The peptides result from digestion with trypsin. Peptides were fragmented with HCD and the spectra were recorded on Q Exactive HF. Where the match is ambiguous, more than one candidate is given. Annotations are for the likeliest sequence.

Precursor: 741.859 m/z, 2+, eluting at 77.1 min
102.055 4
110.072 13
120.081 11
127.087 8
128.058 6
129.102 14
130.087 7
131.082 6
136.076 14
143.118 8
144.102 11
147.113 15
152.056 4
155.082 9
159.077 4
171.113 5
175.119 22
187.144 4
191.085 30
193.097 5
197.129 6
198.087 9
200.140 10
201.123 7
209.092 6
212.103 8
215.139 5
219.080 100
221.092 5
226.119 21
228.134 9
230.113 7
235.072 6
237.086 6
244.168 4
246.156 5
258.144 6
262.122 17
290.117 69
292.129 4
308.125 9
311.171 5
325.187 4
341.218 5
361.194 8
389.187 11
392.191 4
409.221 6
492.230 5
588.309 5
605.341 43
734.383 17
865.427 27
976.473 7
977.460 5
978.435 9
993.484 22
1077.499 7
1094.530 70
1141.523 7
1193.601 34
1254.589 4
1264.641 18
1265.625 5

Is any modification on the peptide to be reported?
The answer is yes: oxidation on M1.

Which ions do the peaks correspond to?
y1 +R at 175.12 | y2 +A at 246.16 | y3 +Y at 409.22 | y5 +PV at 605.34 | y6 +E at 734.38 | y7 +M at 865.43 | y8 +Q at 993.48 | y9 +T at 1094.53 | y10 +V at 1193.60 | y11 +A at 1264.64 | b2 +M(ox)A at 219.08 | b3 +A at 290.12 | b4 +V at 389.19 | y3-NH3 at 392.19 | y5-NH3 at 588.31 | y9-NH3 at 1077.50 | b2-CH4SO at 155.08 | b3-CH4SO at 226.12 | b4-CH4SO at 325.19 | a2 at 191.09 | a3 at 262.12 | a4 at 361.19 | int(AV-CO) at 143.12 | int(AV) at 171.11 | int(PV) at 197.13 | int(VT) at 201.12 | int(TQ-H2O) at 212.10 | int(TQ) at 230.11 | imm E at 102.06 | imm Y at 136.08

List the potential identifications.
M(ox)AAVTQMEPVYAR [high, 99%]

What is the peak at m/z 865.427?
m/z 865.427 represents y7, namely the last 7 residues (MEPVYAR), charge 1+.

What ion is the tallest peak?
m/z 219.080 corresponds to b2, i.e. the first 2 residues (MA), charge 1+.

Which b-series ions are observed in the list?
b2, b3 and b4.